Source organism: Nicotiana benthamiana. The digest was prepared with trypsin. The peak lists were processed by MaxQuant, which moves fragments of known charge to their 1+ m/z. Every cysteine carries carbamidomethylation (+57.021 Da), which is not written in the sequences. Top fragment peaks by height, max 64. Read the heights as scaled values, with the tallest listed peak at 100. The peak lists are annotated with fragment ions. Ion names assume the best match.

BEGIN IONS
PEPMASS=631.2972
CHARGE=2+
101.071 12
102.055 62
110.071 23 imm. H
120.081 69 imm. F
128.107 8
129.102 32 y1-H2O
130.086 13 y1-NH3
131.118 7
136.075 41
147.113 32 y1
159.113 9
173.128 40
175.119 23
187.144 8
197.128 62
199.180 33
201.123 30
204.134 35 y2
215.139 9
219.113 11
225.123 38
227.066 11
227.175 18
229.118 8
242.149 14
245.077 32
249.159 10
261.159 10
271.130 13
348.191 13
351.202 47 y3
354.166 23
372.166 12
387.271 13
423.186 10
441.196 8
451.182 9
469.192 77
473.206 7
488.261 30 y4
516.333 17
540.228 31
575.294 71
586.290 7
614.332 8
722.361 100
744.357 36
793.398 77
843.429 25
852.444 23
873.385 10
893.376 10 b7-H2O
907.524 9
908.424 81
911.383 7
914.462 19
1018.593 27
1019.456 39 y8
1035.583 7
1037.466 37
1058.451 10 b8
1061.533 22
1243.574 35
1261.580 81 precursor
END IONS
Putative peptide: KNFSCHHFGK, 0.99
Modifications: only the fixed ones
Formula: C56H80N18O14S
Monoisotopic mass: 1260.5822 Da
Error: -1.9 ppm
Matched intensity: 24%
Bond coverage: 5 of 9
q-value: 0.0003
Observed mass: 1260.580 Da
Order not fixed by the main ion series: K1-N2, F3-H6